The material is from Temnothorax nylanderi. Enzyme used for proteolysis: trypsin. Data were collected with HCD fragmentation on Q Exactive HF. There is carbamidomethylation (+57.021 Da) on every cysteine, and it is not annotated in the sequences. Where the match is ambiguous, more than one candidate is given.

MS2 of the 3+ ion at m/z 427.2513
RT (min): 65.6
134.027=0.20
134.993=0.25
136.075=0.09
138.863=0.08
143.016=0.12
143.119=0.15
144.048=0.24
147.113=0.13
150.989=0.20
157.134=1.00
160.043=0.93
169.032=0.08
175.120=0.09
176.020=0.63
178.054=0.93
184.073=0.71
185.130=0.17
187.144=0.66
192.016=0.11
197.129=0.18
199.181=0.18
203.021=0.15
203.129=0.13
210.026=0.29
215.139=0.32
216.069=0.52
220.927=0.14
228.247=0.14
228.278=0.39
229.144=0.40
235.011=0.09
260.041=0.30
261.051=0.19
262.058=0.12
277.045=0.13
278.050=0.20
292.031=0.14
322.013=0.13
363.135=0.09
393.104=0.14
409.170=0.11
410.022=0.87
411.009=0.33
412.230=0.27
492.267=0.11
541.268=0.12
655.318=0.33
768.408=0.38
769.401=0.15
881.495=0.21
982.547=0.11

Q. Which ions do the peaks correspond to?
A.
y1: 147.113
y3: 412.230
y4: 541.268
y5: 655.318
y6: 768.408
y7: 881.495
y8: 982.547
b2: 185.130
a2: 157.134

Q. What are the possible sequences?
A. ALLTLINEHQK
Probability correct: 0.99
Other possibilities: -